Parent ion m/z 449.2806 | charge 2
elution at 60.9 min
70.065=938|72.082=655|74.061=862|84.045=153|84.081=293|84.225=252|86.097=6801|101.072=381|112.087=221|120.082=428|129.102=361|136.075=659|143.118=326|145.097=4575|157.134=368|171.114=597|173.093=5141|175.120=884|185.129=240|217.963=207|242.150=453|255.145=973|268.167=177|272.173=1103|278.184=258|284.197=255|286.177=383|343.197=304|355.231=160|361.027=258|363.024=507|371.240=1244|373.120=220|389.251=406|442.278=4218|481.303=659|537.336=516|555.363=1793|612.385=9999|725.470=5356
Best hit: TALGLAVPR
Assignment confidence: 99%
Chemical formula: C40H72N12O11 | Error: +2.6 ppm | Backbone bonds with an ion: 7 of 8 | Source protein: ATPase family gene 2 protein homolog B (AFG2B, Q9BVQ7) | Protein positions: 227-235 | Measured neutral mass: 896.547 Da | Order not fixed by the main ion series: T1-A2
Marked peaks: 70.065 = immonium P, 72.082 = immonium V, 74.061 = a(1), 86.097 = immonium L/I, 112.087 = immonium R-NH3, 143.118 = int LG-CO, 145.097 = a(2), 157.134 = int AL-CO, 171.114 = int LG, 173.093 = b(2), 175.120 = y(1), 185.129 = int AL, 242.150 = int ALG, 255.145 = y(2)-NH3, 268.167 = b(3)-H2O, 272.173 = y(2), 278.184 = y(5)^2+, 284.197 = int LGL, 286.177 = b(3), 343.197 = b(4), 371.240 = y(3), 442.278 = y(4), 555.363 = y(5), 612.385 = y(6), 725.470 = y(7)

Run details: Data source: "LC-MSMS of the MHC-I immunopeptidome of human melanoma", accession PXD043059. Taxonomy: Homo sapiens. The peptides were analyzed without enzymatic digestion. Data acquired on orbitrap.